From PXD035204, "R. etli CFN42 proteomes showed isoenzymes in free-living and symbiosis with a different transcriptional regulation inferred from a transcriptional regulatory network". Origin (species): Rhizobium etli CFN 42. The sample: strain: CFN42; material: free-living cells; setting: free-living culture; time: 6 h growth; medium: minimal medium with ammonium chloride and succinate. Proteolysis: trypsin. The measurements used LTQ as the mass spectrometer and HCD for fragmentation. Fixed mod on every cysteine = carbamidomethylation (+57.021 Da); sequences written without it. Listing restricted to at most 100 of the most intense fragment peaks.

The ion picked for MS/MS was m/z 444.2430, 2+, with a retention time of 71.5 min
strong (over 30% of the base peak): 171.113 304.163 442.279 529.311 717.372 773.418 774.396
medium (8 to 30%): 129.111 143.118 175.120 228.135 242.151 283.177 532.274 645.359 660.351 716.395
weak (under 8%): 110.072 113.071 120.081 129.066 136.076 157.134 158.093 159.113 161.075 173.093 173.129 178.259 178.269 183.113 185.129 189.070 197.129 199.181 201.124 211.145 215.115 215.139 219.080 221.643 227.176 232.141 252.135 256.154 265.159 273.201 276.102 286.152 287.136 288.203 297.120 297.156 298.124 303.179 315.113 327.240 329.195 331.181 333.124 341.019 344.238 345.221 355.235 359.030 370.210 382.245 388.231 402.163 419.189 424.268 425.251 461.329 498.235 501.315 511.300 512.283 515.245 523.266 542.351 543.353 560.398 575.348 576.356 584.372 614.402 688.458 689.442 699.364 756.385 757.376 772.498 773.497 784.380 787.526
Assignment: LGGMSPLGR (uncertain, 50%); else IGGMSPLGR (uncertain, 50%)
Matched peaks (first sequence):
175.120 y1
232.141 y2
345.221 y3
442.279 y4
221.643 y4++
529.311 y5
265.159 y5++
660.351 y6
717.372 y7
774.396 y8
171.113 b2
228.135 b3
158.093 y1-NH3
215.115 y2-NH3
424.268 y4-H2O
425.251 y4-NH3
511.300 y5-H2O
512.283 y5-NH3
256.154 y5-H2O++
699.364 y7-H2O
756.385 y8-H2O
143.118 a2
161.075 internal-GM-CO
189.070 internal-GM
211.145 internal-PL
219.080 internal-MS
276.102 internal-GMS
333.124 internal-GGMS